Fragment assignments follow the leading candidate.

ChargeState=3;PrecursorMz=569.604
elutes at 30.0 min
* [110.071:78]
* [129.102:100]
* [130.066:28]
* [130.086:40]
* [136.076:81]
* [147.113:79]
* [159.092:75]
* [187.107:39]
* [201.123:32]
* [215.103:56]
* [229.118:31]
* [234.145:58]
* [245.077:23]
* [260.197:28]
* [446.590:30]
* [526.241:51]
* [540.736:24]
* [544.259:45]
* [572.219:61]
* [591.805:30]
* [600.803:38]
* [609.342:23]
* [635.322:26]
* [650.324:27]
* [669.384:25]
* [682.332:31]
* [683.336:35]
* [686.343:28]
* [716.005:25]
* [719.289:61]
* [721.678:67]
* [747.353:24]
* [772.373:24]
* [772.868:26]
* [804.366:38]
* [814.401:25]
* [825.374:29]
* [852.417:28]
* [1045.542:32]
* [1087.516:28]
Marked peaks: H immonium (110.071), Y immonium (136.076), W immonium (159.092), a2 (187.107), b2 (215.103), y8^2+ (544.259), y9-H2O^2+ (591.805), y9^2+ (600.803), y10^2+ (682.332), y5 (686.343), y12-CH4SO^2+ (772.373), y12-CH4SO^2+ iso1 (772.868), y12^2+ (804.366), y6 (814.401), y8 (1087.516)
Plausible peptides:
* VN[Deamidated]EYLSWQHM[Oxidation]NLR, probability 98%
PTMs: deamidation on N2 and oxidation on M10
Elemental formula: C75H111N21O23S
Backbone bonds with an ion: 7 of 12
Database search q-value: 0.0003
Precursor neutral mass: 1705.790 Da
Order taken from the database: S6-W7, H9-R13

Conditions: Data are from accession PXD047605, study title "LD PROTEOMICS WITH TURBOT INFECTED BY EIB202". Derived from Scophthalmus maximus. Turbot were injected intraperitoneally with PBS, live Edwardsiella piscicida EIB202, or inactivated EIB202 to test how immune stimulation changes the liver lipid droplet proteome. Liver lipid droplets were isolated 48 hours after injection and analysed by label-free quantitative proteomics. Sample details: material: liver lipid droplets; time: 48 hours post-injection; treatment: PBS injection (control). Enzyme: trypsin. These are HCD spectra acquired on Q Exactive HF.